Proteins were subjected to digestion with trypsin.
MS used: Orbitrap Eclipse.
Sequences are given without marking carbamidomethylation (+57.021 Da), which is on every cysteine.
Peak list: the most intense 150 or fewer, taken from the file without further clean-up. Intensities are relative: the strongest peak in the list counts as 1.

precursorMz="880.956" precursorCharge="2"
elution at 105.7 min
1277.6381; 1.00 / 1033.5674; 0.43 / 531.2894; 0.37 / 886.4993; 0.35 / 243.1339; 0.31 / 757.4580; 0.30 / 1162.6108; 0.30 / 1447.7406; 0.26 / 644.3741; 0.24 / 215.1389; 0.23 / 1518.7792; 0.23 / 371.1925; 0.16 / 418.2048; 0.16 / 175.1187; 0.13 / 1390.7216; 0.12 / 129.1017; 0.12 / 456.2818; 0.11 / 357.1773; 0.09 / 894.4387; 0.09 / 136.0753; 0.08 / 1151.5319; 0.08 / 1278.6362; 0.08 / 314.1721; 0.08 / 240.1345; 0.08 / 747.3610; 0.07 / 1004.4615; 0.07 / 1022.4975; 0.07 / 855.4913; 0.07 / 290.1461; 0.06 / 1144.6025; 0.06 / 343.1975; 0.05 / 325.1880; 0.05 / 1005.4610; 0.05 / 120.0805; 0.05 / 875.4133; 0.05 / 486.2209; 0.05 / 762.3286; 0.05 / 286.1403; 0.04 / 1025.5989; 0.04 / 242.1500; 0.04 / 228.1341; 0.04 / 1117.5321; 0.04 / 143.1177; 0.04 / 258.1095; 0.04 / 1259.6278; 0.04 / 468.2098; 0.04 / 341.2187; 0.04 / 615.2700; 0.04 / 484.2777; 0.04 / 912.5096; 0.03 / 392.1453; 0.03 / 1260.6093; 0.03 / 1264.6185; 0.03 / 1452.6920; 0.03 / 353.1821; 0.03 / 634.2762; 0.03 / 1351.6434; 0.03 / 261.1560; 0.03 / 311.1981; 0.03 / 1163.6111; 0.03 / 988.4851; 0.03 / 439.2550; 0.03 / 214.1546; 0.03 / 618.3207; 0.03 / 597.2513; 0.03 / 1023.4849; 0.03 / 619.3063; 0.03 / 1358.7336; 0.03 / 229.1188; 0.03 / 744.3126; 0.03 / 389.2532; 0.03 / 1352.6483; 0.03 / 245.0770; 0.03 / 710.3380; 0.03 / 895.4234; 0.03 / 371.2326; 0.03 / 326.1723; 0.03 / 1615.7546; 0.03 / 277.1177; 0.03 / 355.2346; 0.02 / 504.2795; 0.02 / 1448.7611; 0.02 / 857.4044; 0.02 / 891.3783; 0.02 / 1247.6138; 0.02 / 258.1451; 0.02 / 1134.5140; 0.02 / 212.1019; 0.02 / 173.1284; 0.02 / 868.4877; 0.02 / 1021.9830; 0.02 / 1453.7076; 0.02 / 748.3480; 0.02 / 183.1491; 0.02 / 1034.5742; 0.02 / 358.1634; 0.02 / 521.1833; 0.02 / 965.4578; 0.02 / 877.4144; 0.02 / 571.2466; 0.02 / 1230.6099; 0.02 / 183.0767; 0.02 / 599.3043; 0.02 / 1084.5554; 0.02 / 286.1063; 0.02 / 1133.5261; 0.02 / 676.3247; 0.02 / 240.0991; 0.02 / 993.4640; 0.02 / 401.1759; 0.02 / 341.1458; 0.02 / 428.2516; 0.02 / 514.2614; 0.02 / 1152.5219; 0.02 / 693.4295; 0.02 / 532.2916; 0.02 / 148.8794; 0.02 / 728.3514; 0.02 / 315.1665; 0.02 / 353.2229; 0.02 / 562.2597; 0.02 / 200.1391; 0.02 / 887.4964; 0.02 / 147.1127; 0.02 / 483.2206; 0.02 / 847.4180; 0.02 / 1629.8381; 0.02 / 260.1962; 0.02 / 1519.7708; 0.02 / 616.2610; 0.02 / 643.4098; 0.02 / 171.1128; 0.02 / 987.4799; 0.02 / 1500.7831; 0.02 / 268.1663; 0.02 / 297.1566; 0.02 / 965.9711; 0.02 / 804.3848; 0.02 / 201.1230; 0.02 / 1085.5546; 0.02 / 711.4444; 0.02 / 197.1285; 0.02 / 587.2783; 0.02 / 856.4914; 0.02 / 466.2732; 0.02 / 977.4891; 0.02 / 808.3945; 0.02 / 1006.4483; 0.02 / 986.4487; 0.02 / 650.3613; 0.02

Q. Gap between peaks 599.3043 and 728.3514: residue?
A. A difference of 129.0471 is observed; it matches glutamate (E), residue mass 129.0426.

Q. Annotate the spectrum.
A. 120.0805 [F immonium]; 143.1177 [int(GI-CO)]; 171.1128 [int(GI)]; 175.1187 [y1]; 201.1230 [int(ID-CO)]; 214.1546 [int(LQ-CO)]; 215.1389 [a2]; 229.1188 [int(ID)]; 240.0991 [int(EAG-H2O)]; 242.1500 [int(LQ)]; 243.1339 [b2]; 245.0770 [int(DE)]; 258.1095 [int(EAG)]; 277.1177 [int(EF)]; 286.1403 [int(GID)]; 290.1461 [y2]; 314.1721 [b3]; 343.1975 [a4]; 353.1821 [b4-H2O]; 355.2346 [int(ILQ)]; 357.1773 [int(LQD)]; 358.1634 [int(IDE)]; 371.1925 [b4]; 392.1453 [int(DEF)]; 401.1759 [y3-NH3]; 418.2048 [y3]; 456.2818 [a5]; 484.2777 [b5]; 514.2614 [y4-NH3]; 531.2894 [y4]; 532.2916 [y4 isotope]; 599.3043 [b6]; 644.3741 [y5]; 710.3380 [b7-H2O]; 728.3514 [b7]; 757.4580 [y6]; 847.4180 [a8]; 857.4044 [b8-H2O]; 868.4877 [y7-H2O]; 875.4133 [b8]; 886.4993 [y7]; 887.4964 [y7 isotope]; 986.4487 [b9-H2O]; 1004.4615 [b9]; 1005.4610 [b9 isotope]; 1033.5674 [y8]; 1034.5742 [y8 isotope]; 1117.5321 [b10]; 1144.6025 [y9-H2O]; 1162.6108 [y9]; 1163.6111 [y9 isotope]; 1259.6278 [y10-H2O]; 1260.6093 [y10-NH3]; 1277.6381 [y10]; 1278.6362 [y10 isotope]; 1390.7216 [y11]; 1447.7406 [y12]; 1500.7831 [y13-H2O]; 1518.7792 [y13]; 1519.7708 [y13 isotope]

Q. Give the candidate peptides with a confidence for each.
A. LEAGIDEFELILQDR
Match confidence: almost certain, 99%
Other contenders: none close
Probably co-isolated: EKLNLINSIYTSLEQFENDKNK/3 at m/z 880.79, with 147.1127 [y1]; 258.1451 [b2]; 261.1560 [y2]; 389.2532 [y3]; 504.2795 [y4]; 618.3207 [y5]; 711.4444 [b6]; 747.3610 [y6]; 912.5096 [b8]; 1022.4975 [y8]; 1025.5989 [b9]; 1151.5319 [y9]; 1264.6185 [y10]; 1351.6434 [y11]; 1452.6920 [y12]; 1615.7546 [y13]